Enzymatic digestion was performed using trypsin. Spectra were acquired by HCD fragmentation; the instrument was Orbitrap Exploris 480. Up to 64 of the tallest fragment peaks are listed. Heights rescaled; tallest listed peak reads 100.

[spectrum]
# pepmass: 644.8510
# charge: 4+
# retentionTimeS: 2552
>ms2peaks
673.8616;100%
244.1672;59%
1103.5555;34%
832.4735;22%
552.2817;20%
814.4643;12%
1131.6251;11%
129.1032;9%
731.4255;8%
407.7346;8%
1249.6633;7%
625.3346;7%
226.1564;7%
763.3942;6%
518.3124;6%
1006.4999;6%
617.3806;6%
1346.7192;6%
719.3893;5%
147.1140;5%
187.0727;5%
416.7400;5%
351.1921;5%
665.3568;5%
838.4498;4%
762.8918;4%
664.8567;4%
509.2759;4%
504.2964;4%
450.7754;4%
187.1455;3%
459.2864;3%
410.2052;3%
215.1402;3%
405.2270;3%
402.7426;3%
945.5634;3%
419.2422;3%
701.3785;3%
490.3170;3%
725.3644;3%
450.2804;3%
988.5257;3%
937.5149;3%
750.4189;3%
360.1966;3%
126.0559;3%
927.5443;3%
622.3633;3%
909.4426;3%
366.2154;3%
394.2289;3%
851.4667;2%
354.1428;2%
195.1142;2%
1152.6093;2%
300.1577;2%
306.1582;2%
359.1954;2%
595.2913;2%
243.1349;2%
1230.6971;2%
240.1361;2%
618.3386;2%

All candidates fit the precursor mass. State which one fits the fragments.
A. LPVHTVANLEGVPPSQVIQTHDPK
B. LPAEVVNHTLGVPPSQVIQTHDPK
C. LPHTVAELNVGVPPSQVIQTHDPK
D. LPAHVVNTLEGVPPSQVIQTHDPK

D
Count the b and y ions that match: 16 for A, 13 for B, 13 for C and 21 for D.

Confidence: confident, 99%
Ions assigned: 129.10 [y1-H2O], 147.11 [y1], 187.07 [int. EG], 187.15 [int. TL-CO], 195.11 [int. PP], 215.14 [int. TL], 226.16 [y2-H2O], 243.13 [int. LE], 244.17 [y2], 300.16 [int. LEG], 306.16 [int. PAH], 354.14 [int. THD], 359.20 [y3], 366.22 [b7 2+], 405.23 [int. PAHV], 407.73 [b8-H2O 2+], 410.21 [int. PPSQ], 416.74 [b8 2+], 419.24 [b4], 490.32 [a5], 504.30 [int. PAHVV], 509.28 [int. PPSQV], 518.31 [b5], 617.38 [b6], 618.34 [int. PAHVVN], 622.36 [int. PPSQVI], 625.33 [y11 2+], 664.86 [y12-H2O 2+], 665.36 [y12-H2O 2+ isotope], 673.86 [y12 2+], 725.36 [y6], 731.43 [b7], 814.46 [b8-H2O], 832.47 [b8], 838.45 [y7], 927.54 [b9-H2O], 937.51 [y8], 945.56 [b9], 1131.63 [b11], 1152.61 [y10], 1230.70 [b12], 1249.66 [y11], 1346.72 [y12]